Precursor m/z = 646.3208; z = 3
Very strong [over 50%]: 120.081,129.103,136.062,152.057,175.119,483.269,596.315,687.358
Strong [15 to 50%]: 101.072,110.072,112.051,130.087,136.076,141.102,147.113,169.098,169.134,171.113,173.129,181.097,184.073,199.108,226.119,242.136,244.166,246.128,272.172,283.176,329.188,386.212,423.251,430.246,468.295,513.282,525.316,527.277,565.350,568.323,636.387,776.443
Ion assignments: 175.119 = y1, 329.188 = y3, 386.212 = y4, 483.269 = y5, 242.136 = y5^2+, 687.358 = y7, 596.315 = b5, 527.277 = b10-98^2+, 568.323 = a5, 101.072 = imm. Q, 120.081 = imm. F
Proposed peptide: (pyro)-QSIQRPPPS(ph)PVGFPGPGR (highly likely, 90%)
Mods: cyclisation to pyroglutamate on the N-terminus and phosphorylation on S9 | Elemental formula: C84H130N25O26P | Mass error: +2.5 ppm | Explained intensity: 41% | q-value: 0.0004 | Organism: Neurospora crassa | Observed mass: 1935.941 Da | Residues the ladder does not order: Q1-R5, P6-V11, G12-F13, P16-G17

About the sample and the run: The sample was obtained from Neurospora crassa. Sample conditions: strain: FGSC 2489; genotype: wild type; medium: Vogel's salts, pre-grown on 2% sucrose; treatment: glucomannodextrins; dose: 2 mM; time: 2 minute; extract: IMAC phosphopeptide enrichment. The protease here was trypsin. MS/MS acquired on Q Exactive.